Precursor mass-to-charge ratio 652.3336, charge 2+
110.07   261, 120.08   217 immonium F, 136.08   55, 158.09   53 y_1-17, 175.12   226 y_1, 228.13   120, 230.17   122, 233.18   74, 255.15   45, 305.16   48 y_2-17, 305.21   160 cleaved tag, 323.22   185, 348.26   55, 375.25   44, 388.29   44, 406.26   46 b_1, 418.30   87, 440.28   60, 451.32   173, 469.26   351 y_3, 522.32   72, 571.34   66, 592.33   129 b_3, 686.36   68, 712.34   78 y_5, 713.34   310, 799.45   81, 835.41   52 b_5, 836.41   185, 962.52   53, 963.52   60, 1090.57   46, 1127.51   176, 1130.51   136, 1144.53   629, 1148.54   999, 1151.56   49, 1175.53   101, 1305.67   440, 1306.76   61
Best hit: (tmtpro)-TADQDFFR
Estimated probability: 0.95
Next best: -
Molecular formula: C52[13C]7H87N13[15N]2O18; Calculated mass: 1302.6529 Da; Share of listed intensity explained: 22%; Cleavages seen: 4 of 7; Source protein: Microtubule-associated protein 1A (Map1a, P34926); Organism: Rattus norvegicus; Observed mass: 1302.653 Da

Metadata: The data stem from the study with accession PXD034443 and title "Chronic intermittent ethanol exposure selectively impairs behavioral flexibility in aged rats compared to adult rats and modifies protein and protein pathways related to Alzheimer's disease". Organism of origin: Rattus norvegicus. Sample conditions: material: hippocampus; time: aged (70 weeks old at start); tmt mix: ethanol gavage and water gavage rats; fraction: 19. The proteins had been digested by trypsin. Note that the instrument was Q Exactive HF.